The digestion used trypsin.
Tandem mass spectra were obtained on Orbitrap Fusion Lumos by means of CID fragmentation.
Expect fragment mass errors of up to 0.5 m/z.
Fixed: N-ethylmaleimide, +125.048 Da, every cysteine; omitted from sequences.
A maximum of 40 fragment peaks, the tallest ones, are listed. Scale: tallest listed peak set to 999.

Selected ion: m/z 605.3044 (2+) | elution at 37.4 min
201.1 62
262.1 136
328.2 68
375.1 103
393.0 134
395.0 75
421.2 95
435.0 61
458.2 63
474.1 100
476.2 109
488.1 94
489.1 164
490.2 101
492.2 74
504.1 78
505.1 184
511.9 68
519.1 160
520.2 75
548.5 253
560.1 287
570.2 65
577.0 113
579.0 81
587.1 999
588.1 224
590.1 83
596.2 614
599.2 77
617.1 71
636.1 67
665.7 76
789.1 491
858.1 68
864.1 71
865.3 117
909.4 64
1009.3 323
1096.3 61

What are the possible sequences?
LSGYWNNISR, probability 99%

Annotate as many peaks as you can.
201.1 = b2, 262.1 = y2, 375.1 = y3, 393.0 = a4, 395.0 = y6++, 421.2 = b4, 489.1 = y4, 505.1 = y8++, 596.2 = prec-H2O++, 789.1 = y6, 1009.3 = y8, 1096.3 = y9

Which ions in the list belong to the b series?
b2 and b4.

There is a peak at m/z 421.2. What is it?
Assignment for m/z 421.2: b4, i.e. the first 4 residues (LSGY), charge 1+.

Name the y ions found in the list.
y2, y3, y4, y6, y8 and y9.

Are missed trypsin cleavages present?
Count: 0.